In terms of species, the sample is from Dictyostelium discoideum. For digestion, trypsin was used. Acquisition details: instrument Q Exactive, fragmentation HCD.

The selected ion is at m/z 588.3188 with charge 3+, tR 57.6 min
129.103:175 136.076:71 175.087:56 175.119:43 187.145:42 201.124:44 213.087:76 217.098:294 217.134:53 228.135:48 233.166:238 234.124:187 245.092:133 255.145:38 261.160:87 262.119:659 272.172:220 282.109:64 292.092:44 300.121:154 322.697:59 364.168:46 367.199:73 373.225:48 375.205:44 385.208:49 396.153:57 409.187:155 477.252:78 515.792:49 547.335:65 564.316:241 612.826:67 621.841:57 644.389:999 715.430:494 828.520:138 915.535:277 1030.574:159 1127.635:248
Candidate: FNFINPDSIAPFKPR [confident, 99%]
Modifications: none
Precursor mass error: +8.1 ppm
Share of listed intensity explained: 82%
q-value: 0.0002
Organism: Dictyostelium discoideum
Measured neutral mass: 1761.935 Da
Fragment matches:
y1: 175.119
y2: 272.172
y4: 547.335
y5: 644.389
y5^2: 322.697
y6: 715.430
y7: 828.520
y8: 915.535
y9: 1030.574
y9^2: 515.792
y10: 1127.635
y10^2: 564.316
b2: 262.119
b3: 409.187
y2-NH3: 255.145
y11-NH3^2: 612.826
b2-NH3: 245.092
a2: 234.124
int SI: 201.124
int PD: 213.087
int IN: 228.135
int FI-CO: 233.166
int FI: 261.160
int PDS-H2O: 282.109
int PDS: 300.121
int PFK: 373.225
int NFI: 375.205